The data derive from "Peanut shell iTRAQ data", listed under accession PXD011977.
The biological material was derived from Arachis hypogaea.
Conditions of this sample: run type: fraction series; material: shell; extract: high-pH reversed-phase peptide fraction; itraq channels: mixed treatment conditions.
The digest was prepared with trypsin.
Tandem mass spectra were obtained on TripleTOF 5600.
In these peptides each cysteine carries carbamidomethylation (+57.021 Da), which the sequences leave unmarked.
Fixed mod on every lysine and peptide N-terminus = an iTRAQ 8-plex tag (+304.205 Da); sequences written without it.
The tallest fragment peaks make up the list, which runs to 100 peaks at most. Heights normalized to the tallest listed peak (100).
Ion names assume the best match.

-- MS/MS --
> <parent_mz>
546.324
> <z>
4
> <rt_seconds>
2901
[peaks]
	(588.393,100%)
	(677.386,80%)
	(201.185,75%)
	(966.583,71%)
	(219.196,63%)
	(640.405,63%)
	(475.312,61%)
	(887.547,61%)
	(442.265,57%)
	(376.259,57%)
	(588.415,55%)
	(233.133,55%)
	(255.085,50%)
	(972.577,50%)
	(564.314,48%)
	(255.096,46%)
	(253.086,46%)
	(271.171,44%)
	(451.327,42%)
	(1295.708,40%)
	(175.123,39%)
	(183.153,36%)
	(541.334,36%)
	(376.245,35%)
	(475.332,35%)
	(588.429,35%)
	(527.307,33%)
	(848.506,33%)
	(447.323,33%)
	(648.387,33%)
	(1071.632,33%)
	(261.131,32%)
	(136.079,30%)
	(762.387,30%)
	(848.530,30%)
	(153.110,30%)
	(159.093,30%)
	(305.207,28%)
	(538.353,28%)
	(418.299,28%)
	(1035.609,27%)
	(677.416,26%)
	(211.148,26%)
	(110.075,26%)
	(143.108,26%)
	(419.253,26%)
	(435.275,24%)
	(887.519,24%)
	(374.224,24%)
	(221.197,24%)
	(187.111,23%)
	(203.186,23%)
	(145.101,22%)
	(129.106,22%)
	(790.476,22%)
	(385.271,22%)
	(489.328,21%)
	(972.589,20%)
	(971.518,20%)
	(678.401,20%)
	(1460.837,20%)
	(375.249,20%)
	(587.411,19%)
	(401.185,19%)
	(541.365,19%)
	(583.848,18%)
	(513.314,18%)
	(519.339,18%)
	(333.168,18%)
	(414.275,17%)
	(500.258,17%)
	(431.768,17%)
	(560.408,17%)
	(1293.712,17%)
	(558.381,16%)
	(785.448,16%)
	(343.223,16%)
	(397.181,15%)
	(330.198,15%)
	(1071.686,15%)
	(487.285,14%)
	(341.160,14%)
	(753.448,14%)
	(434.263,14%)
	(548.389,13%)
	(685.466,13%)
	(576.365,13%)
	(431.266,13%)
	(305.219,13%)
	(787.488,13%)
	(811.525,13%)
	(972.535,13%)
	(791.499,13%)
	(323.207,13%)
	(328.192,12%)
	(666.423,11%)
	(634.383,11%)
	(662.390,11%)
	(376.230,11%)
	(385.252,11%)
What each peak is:
435.275 y3
564.314 y4
677.386 y5
790.476 y6
887.547 y7
419.253 b1
966.583 b3
527.307 b4^2
583.848 b5^2
648.387 b6^2
753.448 b8^2
271.171 y2-NH3
330.198 y5-H2O^2
1035.609 b4-H2O
Candidates, best first:
1. NKDSLEPLLEFLR, 0.99
Modified residues: only the fixed ones
Chemical formula: C85[13C]14H164N24[15N]2O28
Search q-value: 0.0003
Neutral mass: 2181.267 Da
Stretches of unproven order: K2-D3, F11-R13